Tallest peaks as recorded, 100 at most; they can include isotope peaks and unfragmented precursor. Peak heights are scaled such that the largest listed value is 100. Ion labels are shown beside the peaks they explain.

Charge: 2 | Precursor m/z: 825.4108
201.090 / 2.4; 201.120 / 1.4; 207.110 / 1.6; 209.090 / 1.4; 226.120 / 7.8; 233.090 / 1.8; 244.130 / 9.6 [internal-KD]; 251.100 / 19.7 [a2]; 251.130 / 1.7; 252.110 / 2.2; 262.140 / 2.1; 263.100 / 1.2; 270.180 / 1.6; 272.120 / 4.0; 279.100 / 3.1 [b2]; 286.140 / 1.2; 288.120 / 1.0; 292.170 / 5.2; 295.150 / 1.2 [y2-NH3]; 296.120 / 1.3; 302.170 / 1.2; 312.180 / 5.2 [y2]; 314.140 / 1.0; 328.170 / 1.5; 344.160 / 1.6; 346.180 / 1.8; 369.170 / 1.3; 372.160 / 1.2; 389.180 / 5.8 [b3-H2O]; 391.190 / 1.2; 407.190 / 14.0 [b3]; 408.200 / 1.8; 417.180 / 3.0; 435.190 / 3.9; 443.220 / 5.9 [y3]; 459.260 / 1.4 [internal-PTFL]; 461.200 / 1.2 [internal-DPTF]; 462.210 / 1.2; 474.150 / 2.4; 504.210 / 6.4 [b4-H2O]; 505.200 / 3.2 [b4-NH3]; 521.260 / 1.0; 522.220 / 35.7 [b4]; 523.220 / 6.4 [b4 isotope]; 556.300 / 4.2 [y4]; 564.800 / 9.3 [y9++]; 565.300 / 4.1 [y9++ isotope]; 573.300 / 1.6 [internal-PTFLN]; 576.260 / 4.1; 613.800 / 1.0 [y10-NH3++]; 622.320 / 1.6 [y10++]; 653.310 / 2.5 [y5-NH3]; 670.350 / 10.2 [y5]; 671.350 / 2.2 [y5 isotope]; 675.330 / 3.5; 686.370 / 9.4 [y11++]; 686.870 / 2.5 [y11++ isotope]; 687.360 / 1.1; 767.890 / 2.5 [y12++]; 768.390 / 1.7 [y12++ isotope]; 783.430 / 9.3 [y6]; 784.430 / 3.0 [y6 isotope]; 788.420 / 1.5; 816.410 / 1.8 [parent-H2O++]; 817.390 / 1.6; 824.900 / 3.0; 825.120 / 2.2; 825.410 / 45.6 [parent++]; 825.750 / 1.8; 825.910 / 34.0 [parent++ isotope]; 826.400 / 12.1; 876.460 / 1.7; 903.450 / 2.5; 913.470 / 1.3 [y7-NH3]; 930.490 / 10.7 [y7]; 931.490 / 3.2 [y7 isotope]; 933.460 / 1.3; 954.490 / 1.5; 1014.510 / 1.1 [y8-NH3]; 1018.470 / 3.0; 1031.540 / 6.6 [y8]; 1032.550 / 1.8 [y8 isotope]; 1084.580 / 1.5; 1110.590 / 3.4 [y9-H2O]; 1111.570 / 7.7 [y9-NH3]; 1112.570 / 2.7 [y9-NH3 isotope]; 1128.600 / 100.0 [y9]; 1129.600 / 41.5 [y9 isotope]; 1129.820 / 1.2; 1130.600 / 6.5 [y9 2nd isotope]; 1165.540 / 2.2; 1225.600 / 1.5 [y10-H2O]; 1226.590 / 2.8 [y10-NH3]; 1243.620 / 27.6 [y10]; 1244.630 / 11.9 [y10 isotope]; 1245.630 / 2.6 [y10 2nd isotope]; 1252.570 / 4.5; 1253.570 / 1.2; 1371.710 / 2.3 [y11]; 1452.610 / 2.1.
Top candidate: DYKDPTFLNLMHR
Match probability: 0.99
Other candidates: none
Chemical formula: C74H112N20O21S
Precursor error: +2.4 ppm
Matched intensity: 81%
Bonds covered: 11 of 12
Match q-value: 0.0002
Precursor neutral mass: 1648.807 Da
Residues the ladder does not order: H12-R13

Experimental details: The biological material was derived from Rattus norvegicus. Cleavage enzyme: trypsin. Acquisition instrument: Q Exactive HF-X.